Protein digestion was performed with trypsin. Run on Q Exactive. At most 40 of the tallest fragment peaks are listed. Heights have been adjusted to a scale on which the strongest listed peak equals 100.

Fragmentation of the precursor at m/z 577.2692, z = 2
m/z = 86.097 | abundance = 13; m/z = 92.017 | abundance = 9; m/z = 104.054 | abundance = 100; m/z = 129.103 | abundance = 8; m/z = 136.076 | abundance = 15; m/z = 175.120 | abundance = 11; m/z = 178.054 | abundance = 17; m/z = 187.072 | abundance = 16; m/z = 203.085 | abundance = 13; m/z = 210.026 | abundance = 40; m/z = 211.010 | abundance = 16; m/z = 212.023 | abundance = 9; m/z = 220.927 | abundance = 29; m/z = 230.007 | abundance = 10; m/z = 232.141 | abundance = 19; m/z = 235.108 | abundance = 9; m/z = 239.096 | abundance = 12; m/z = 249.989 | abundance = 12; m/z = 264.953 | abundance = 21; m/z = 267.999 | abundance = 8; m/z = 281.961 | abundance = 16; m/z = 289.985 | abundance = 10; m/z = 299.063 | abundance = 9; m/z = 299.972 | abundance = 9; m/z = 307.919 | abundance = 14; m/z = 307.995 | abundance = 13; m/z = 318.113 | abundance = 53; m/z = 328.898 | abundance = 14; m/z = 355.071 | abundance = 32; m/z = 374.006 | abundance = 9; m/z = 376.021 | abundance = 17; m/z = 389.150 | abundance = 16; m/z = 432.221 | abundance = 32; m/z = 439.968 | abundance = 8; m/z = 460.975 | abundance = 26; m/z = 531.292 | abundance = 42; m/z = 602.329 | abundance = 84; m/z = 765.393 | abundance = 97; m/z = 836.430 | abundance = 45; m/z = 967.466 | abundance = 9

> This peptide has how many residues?
Length: 11 residues.

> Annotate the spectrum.
Imm-M: 104.054
Imm-Y: 136.076
y1: 175.120
b2: 187.072
int. MA: 203.085
y2: 232.141
int. AY: 235.108
b3: 318.113
b4: 389.150
y4: 432.221
y5: 531.292
y6: 602.329
y7: 765.393
y8: 836.430
y9: 967.466

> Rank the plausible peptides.
ADMAYAVAEGR
ID confidence: 0.99

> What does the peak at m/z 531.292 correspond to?
Ion y5 is the peak at m/z 531.292: the last 5 residues (VAEGR), charge 1+.

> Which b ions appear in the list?
b2, b3 and b4.